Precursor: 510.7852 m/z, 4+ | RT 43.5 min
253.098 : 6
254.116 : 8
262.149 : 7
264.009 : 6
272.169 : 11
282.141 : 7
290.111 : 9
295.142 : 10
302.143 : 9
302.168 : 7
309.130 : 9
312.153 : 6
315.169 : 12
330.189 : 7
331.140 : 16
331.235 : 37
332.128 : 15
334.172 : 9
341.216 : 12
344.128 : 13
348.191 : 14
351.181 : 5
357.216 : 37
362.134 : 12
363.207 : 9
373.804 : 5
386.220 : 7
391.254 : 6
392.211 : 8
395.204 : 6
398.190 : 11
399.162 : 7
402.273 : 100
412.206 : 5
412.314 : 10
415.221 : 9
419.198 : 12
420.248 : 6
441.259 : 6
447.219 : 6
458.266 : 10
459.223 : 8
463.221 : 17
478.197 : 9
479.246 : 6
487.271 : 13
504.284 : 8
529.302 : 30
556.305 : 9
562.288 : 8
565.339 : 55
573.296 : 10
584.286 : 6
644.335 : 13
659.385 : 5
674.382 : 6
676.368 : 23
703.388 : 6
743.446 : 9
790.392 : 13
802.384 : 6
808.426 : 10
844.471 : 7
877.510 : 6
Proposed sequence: LKDFSLKETGLDQYAIAK (0.90)
Chemical formula: C93H150N22O29
Precursor error: +8.7 ppm
Matched intensity: 40%
Cleavages seen: 6 of 17
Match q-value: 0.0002
Neutral mass: 2039.112 Da
Order taken from the database: L1-D3, S5-L11, D12-Q13, I16-K18
Identified fragments: 331.24 y3 | 348.19 internal-FSL | 357.22 b3 | 402.27 y4 | 458.27 internal-SLKE | 463.22 internal-DFSL | 478.20 internal-DQYA | 504.28 b4 | 565.34 y5 | 676.37 y6-NH3 | 808.43 y7

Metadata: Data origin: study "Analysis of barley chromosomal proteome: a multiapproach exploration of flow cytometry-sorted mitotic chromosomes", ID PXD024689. Sample species: Hordeum vulgare. Proteins were digested with trypsin. Data were collected on maXis.